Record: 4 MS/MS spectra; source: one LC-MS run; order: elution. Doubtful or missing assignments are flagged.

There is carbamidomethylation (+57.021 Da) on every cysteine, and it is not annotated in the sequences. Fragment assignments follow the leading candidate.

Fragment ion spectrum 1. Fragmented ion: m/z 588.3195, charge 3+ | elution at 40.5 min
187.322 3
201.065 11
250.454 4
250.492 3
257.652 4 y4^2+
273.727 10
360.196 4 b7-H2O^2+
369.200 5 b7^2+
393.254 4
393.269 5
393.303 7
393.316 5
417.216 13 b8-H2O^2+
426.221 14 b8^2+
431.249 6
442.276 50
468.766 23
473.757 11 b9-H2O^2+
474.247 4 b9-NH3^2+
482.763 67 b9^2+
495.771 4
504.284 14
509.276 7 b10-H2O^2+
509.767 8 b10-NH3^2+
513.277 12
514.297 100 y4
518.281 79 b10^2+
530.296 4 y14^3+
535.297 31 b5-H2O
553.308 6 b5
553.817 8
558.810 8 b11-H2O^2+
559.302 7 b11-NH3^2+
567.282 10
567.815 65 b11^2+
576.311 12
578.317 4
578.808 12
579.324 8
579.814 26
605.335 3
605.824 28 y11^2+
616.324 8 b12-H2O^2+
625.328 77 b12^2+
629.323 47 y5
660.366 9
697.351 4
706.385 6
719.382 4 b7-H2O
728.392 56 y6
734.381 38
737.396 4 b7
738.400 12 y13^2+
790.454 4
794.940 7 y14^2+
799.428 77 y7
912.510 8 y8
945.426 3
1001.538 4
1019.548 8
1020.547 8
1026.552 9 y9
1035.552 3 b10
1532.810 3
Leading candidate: SSLKHPSNIAVDPIER [secure]
Modifications: none
Cleavages seen: 9 of 15
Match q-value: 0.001

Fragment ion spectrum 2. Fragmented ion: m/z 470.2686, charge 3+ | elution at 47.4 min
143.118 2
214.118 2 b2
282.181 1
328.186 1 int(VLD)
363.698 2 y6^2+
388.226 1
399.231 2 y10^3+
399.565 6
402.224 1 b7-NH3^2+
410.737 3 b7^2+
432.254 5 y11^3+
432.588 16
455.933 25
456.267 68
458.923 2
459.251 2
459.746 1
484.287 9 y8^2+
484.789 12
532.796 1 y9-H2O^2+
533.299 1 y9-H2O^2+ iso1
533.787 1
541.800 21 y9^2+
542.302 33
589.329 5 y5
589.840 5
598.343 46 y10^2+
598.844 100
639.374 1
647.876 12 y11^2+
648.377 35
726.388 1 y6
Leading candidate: (carb)-AVLDKLHNLNTK [probable]
Modifications: carbamylation on the N-terminus
Cleavages seen: 6 of 11
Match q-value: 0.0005

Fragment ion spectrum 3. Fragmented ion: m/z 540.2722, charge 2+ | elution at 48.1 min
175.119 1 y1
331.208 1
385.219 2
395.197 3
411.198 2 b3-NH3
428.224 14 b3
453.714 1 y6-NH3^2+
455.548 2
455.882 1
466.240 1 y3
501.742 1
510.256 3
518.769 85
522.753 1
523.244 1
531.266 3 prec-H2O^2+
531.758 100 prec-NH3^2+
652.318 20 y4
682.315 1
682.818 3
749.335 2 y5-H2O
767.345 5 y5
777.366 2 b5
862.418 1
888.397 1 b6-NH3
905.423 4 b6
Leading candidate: (carb)-IRDWYQR [favoured]

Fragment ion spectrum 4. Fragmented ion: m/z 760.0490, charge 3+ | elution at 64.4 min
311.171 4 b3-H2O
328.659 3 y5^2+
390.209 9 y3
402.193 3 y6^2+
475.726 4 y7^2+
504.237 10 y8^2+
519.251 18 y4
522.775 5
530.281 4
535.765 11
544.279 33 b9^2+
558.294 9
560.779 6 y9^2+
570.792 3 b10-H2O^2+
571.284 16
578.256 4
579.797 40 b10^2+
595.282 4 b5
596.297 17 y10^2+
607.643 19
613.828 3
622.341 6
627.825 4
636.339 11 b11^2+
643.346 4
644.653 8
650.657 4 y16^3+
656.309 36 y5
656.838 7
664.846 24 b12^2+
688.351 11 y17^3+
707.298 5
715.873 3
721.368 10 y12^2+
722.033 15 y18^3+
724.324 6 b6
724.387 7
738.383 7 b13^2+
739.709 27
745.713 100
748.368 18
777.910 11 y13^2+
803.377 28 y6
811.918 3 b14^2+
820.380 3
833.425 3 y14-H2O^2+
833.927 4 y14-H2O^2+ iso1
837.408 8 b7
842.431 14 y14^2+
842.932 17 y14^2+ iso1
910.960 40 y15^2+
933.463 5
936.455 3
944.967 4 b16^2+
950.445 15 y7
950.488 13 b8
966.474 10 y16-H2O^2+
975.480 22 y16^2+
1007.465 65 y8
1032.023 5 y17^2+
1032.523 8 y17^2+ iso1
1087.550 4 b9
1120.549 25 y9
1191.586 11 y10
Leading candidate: (carb)-ATIEHEILHALGFFHEQSR [uncertain]

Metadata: The sample is from Mus musculus. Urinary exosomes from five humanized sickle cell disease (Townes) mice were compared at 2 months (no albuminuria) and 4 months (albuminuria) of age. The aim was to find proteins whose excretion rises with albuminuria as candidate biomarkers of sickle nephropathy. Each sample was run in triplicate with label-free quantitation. Experimental condition: genotype: humanized sickle cell disease (Townes); material: urinary exosomes. The digest was prepared with trypsin. Setup: LTQ Orbitrap, CID.